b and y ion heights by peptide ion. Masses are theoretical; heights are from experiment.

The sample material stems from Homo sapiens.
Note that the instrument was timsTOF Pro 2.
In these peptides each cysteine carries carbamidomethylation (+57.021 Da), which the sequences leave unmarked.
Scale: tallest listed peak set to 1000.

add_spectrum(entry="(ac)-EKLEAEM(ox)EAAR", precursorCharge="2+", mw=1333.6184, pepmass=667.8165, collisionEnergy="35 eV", mz_values=np.array([246.156, 317.193, 446.236, 593.271, 613.319, 722.314, 742.362]), intensity_values=np.array([671, 395, 368, 1000, 250, 589, 484]), assignment=["y2", "y3", "y4", "y5", "b5", "y6", "b6"])

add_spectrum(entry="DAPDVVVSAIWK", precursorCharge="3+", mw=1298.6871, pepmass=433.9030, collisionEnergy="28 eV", mz_values=np.array([259.160, 302.676, 333.192, 399.151, 446.276, 498.219, 597.288, 604.345, 696.356, 703.414, 802.482]), intensity_values=np.array([731, 1000, 549, 719, 419, 573, 692, 439, 431, 387, 344]), assignment=["y4(2+)", "y5(2+)", "y2", "b4", "y3", "b5", "b6", "y5", "b7", "y6", "y7"])

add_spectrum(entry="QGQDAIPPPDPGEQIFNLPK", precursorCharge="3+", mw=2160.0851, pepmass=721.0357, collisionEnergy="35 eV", mz_values=np.array([314.146, 357.250, 429.173, 471.293, 500.210, 571.814, 613.294, 618.361, 677.854, 710.347, 726.380, 731.445, 774.906, 859.504, 904.452, 988.546, 1019.479, 1045.568, 1142.620, 1257.647, 1354.700]), intensity_values=np.array([414, 327, 1000, 623, 241, 868, 441, 514, 986, 504, 632, 223, 845, 336, 727, 227, 327, 382, 318, 264, 500]), assignment=["b3", "y3", "b4", "y4", "b5", "y10(2+)", "b6", "y5", "y12(2+)", "b7", "y13(2+)", "y6", "y14(2+)", "y7", "b9", "y8", "b10", "y9", "y10", "y11", "y12"])

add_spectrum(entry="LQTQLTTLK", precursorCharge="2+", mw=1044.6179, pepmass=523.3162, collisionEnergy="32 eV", mz_values=np.array([361.245, 462.292, 471.256, 575.376, 685.388, 703.435, 786.436, 899.520, 932.541]), intensity_values=np.array([1000, 719, 791, 771, 510, 643, 481, 486, 590]), assignment=["y3", "y4", "b4", "y5", "b6", "y6", "b7", "b8", "y8"])

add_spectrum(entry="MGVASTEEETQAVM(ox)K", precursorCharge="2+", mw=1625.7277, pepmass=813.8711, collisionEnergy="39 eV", mz_values=np.array([288.138, 294.148, 359.175, 464.254, 547.254, 676.297, 693.360, 805.340, 822.403, 934.382, 951.445, 1035.430, 1080.488, 1163.489, 1181.535, 1234.526, 1268.568, 1339.605]), intensity_values=np.array([1000, 54, 449, 266, 239, 159, 218, 263, 202, 242, 339, 382, 465, 223, 390, 212, 269, 231]), assignment=["b3", "y2", "b4", "y4", "b6", "b7", "y6", "b8", "y7", "b9", "y8", "b10", "y9", "b11", "y10", "b12", "y11", "y12"])

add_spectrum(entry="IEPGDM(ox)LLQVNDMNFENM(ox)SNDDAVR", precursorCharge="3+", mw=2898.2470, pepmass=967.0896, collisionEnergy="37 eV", mz_values=np.array([243.134, 274.187, 345.224, 460.251, 462.198, 519.219, 575.278, 583.741, 657.275, 659.271, 689.321, 714.296, 772.355, 776.353, 837.330, 885.439, 894.352, 923.389, 943.886, 1007.915, 1013.497, 1037.432, 1064.457, 1112.566, 1166.474, 1313.541, 1472.676]), intensity_values=np.array([580, 481, 514, 369, 589, 790, 565, 864, 224, 556, 243, 640, 346, 439, 1000, 981, 514, 346, 122, 729, 411, 402, 416, 514, 556, 290, 439]), assignment=["b2", "y2", "y3", "y4", "y8(2+)", "y9(2+)", "y5", "y10(2+)", "y11(2+)", "b6", "y6", "y12(2+)", "b7", "y7", "y14(2+)", "b8", "y15(2+)", "y8", "y16(2+)", "y17(2+)", "b9", "y9", "y18(2+)", "b10", "y10", "y11", "b13"])

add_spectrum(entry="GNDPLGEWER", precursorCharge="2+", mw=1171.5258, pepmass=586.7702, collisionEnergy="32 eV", mz_values=np.array([287.099, 304.162, 384.151, 490.241, 497.235, 619.283, 676.305, 683.299, 789.389, 886.442, 1001.469]), intensity_values=np.array([153, 125, 152, 185, 103, 131, 1000, 196, 278, 138, 131]), assignment=["b3", "y2", "b4", "y3", "b5", "y4", "y5", "b7", "y6", "y7", "y8"])

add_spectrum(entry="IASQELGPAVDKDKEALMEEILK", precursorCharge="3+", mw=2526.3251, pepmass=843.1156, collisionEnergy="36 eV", mz_values=np.array([272.160, 400.219, 529.262, 602.336, 642.346, 699.367, 723.897, 762.407, 791.410, 826.928, 914.990, 943.501, 946.528, 1000.043, 1064.564, 1075.570, 1078.033, 1081.552, 1128.593, 1172.109, 1203.665]), intensity_values=np.array([502, 526, 51, 557, 439, 834, 605, 628, 526, 842, 617, 1000, 534, 538, 458, 387, 391, 435, 636, 340, 609]), assignment=["b3", "b4", "b5", "y10(2+)", "b6", "b7", "y12(2+)", "y6", "b15(2+)", "b16(2+)", "y16(2+)", "y17(2+)", "y8", "y18(2+)", "y19(2+)", "y9", "b20(2+)", "b11", "y20(2+)", "y21(2+)", "y10"])

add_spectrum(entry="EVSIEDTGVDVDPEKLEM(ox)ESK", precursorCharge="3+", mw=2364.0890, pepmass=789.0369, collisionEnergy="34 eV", mz_values=np.array([229.118, 510.223, 553.774, 558.277, 673.304, 718.335, 796.380, 846.903, 904.417, 968.938, 1025.480, 1068.996]), intensity_values=np.array([920, 756, 916, 65, 507, 652, 841, 522, 587, 1000, 114, 766]), assignment=["b2", "y4", "y9(2+)", "b5", "b6", "y12(2+)", "y14(2+)", "y15(2+)", "y16(2+)", "y17(2+)", "y18(2+)", "y19(2+)"])

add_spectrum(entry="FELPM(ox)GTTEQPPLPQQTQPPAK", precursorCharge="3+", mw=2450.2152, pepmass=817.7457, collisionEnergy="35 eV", mz_values=np.array([277.118, 390.202, 412.255, 497.769, 540.314, 651.364, 691.312, 792.360, 893.407, 897.479, 982.991, 994.532, 1022.450, 1107.616, 1150.509, 1204.668, 1301.721]), intensity_values=np.array([934, 624, 665, 518, 406, 858, 391, 518, 340, 310, 716, 289, 1000, 624, 650, 360, 340]), assignment=["b2", "b3", "y4", "y9(2+)", "y5", "y12(2+)", "b6", "b7", "b8", "y8", "y18(2+)", "y9", "b9", "y10", "b10", "y11", "y12"])

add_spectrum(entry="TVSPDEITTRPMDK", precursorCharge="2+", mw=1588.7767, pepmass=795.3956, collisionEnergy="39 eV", mz_values=np.array([490.233, 747.382, 848.429, 944.457, 1205.583, 1302.636]), intensity_values=np.array([495, 1000, 281, 374, 180, 505]), assignment=["y4", "y6", "y7", "b9", "y10", "y11"])

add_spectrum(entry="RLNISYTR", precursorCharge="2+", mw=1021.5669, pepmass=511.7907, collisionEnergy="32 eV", mz_values=np.array([270.192, 276.167, 384.235, 439.230, 497.319, 526.262, 584.351, 639.346, 747.415, 753.389, 848.462, 866.473]), intensity_values=np.array([37, 206, 332, 180, 372, 538, 811, 345, 746, 1000, 698, 862]), assignment=["b2", "y2", "b3", "y3", "b4", "y4", "b5", "y5", "b6", "y6", "b7", "y7"])

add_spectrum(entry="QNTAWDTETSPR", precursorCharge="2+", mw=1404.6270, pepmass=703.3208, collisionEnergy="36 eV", mz_values=np.array([344.156, 359.204, 460.251, 589.294, 690.342, 805.369, 991.448, 1062.485, 1163.533]), intensity_values=np.array([959, 1000, 451, 589, 330, 393, 642, 364, 821]), assignment=["b3", "y3", "y4", "y5", "y6", "y7", "y8", "y9", "y10"])